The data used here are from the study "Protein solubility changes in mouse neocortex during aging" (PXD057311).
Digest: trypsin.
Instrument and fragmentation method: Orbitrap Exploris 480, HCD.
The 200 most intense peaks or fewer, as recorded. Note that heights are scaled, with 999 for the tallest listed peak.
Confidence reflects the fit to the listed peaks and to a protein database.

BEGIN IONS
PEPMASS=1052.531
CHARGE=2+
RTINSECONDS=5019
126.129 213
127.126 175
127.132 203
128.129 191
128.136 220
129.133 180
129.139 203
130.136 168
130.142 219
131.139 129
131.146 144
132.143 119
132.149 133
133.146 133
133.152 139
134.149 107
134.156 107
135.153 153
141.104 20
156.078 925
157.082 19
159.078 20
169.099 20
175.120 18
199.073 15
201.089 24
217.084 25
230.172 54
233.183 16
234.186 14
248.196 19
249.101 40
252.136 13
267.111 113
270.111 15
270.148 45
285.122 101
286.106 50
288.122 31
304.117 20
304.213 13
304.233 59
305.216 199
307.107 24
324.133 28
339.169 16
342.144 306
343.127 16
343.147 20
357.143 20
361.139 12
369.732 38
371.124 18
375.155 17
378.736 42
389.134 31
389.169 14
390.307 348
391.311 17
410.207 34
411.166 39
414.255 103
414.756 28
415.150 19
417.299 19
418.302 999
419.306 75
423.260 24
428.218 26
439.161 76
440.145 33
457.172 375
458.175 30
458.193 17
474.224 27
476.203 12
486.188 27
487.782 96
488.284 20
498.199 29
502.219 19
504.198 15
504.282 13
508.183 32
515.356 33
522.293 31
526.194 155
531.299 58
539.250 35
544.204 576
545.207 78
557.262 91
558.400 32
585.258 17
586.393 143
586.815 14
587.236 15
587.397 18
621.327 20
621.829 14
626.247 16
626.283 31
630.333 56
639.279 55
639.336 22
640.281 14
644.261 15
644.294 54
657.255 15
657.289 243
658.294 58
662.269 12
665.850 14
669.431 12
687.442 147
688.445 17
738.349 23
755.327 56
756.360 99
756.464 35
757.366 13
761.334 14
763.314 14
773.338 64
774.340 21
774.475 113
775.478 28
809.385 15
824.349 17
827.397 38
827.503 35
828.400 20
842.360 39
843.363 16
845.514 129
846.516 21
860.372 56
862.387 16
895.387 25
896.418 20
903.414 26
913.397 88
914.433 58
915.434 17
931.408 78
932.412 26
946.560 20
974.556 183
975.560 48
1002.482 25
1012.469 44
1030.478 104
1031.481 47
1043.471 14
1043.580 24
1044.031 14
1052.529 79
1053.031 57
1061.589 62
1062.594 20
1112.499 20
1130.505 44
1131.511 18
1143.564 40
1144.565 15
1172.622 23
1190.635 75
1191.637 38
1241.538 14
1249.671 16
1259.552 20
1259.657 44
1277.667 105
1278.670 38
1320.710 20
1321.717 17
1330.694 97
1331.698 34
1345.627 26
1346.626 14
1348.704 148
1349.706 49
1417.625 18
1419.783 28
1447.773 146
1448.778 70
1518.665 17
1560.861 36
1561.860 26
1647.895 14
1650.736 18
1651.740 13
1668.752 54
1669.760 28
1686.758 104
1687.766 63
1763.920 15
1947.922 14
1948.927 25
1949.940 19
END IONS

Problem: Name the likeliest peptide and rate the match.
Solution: [TMTpro]-LPATSAESESAVISDGEH
Match confidence: secure, 99%
Also possible: nothing close

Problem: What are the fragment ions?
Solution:
- reporter ion, 126.129
- reporter ion, 127.126
- reporter ion, 127.132
- reporter ion, 128.129
- reporter ion, 128.136
- reporter ion, 129.133
- reporter ion, 129.139
- reporter ion, 130.136
- reporter ion, 130.142
- reporter ion, 131.139
- reporter ion, 131.146
- reporter ion, 132.143
- reporter ion, 132.149
- reporter ion, 133.146
- reporter ion, 133.152
- reporter ion, 134.149
- reporter ion, 134.156
- reporter ion, 135.153
- internal PA-CO, 141.104
- y1, 156.078
- y1 iso1, 157.082
- internal SA, 159.078
- internal PA, 169.099
- internal ES-H2O, 199.073
- internal AE, 201.089
- internal ES, 217.084
- internal PAT-H2O, 252.136
- y2-H2O, 267.111
- internal SAE-H2O, 270.111
- internal PAT, 270.148
- y2, 285.122
- internal SES-H2O, 286.106
- internal SAE, 288.122
- internal SES, 304.117
- tag ion, 305.216
- y3-H2O, 324.133
- y3, 342.144
- y3 iso1, 343.147
- internal SAES, 375.155
- internal SDGE, 389.134
- internal TSAE, 389.169
- a1, 390.307
- a1 iso1, 391.311
- b1, 418.302
- b1 iso1, 419.306
- internal PATSA, 428.218
- y4-H2O, 439.161
- y4, 457.172
- y4 iso1, 458.175
- b2, 515.356
- y5-H2O, 526.194
- y5, 544.204
- y5 iso1, 545.207
- internal PATSAE, 557.262
- a3, 558.400
- b3, 586.393
- b3 iso1, 587.397
- y6-H2O, 639.279
- y6-H2O iso1, 640.281
- y6, 657.289
- y6 iso1, 658.294
- b4-H2O, 669.431
- b4, 687.442
- b4 iso1, 688.445
- y7-H2O, 738.349
- y7, 756.360
- b5-H2O, 756.464
- y7 iso1, 757.366
- b5, 774.475
- b5 iso1, 775.478
- y8-H2O, 809.385
- y8, 827.397
- b6-H2O, 827.503
- y8 iso1, 828.400
- b6, 845.514
- b6 iso1, 846.516
- y9-H2O, 896.418
- y9, 914.433
- y9 iso1, 915.434
- a7, 946.560
- b7, 974.556
- b7 iso1, 975.560
- y10, 1043.471
- b8-H2O, 1043.580
- p^2, 1052.529
- p^2 iso1, 1053.031
- b8, 1061.589
- b8 iso1, 1062.594
- y11-H2O, 1112.499
- y11, 1130.505
- y11 iso1, 1131.511
- b9-H2O, 1172.622
- b9, 1190.635
- b9 iso1, 1191.637
- y12-H2O, 1241.538
- a10, 1249.671
- y12, 1259.552
- b10-H2O, 1259.657
- b10, 1277.667
- b10 iso1, 1278.670
- a11, 1320.710
- a11 iso1, 1321.717
- b11-H2O, 1330.694
- b11-H2O iso1, 1331.698
- b11, 1348.704
- b11 iso1, 1349.706
- y14, 1417.625
- a12, 1419.783
- b12, 1447.773
- b12 iso1, 1448.778
- y15, 1518.665
- b13, 1560.861
- b13 iso1, 1561.860
- b14, 1647.895
- y17-H2O, 1668.752
- y17-H2O iso1, 1669.760
- y17, 1686.758
- y17 iso1, 1687.766

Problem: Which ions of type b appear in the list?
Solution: b1, b2, b3, b4, b5, b6, b7, b8, b9, b10, b11, b12, b13 and b14.

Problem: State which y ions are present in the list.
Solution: y1, y2, y3, y4, y5, y6, y7, y8, y9, y10, y11, y12, y14, y15 and y17.

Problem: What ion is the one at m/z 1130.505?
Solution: m/z 1130.505 = y11; the last 11 residues (SESAVISDGEH), charge 1+.

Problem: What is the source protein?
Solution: Hydroxymethylglutaryl-coenzyme A synthase C-terminal domain-containing protein (Hmgcs1, Q3UJQ2), residues 88 to 105.